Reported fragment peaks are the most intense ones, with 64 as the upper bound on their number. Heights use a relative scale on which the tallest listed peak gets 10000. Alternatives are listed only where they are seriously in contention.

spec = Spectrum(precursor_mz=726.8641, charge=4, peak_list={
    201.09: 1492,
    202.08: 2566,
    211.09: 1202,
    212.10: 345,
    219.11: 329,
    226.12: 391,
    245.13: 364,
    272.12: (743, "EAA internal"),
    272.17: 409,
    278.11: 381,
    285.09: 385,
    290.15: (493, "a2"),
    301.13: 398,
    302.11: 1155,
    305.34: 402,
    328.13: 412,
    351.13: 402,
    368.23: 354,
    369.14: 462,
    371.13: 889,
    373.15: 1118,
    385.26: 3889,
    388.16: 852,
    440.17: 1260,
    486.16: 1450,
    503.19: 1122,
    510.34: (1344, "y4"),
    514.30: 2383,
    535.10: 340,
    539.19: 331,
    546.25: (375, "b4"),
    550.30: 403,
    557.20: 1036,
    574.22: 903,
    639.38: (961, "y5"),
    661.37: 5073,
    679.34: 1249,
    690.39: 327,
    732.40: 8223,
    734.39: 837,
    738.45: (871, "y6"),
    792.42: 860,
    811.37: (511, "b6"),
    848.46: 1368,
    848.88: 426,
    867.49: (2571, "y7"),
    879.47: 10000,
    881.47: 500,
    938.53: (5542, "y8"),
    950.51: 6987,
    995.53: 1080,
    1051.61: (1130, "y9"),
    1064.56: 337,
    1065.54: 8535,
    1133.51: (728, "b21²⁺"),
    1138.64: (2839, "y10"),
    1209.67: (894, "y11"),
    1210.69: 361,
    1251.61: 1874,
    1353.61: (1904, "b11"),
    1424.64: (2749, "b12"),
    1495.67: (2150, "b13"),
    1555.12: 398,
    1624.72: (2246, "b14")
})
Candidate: (cam)-YPLDQHVAENEAAEAASLAEVEHLIK
Estimated confidence: likely, 70%
Neutral mass: 2903.427 Da

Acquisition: Origin (species): Verticillium dahliae JR2. Sample conditions: strain: JR2; material: mycelium; medium: simulated xylem medium; time: 2 days; extract: GFP pull-down eluate. The enzyme used for digestion was trypsin. Spectra were acquired on Q Exactive HF. Fragments with a clear isotope pattern were recalculated as singly charged ions.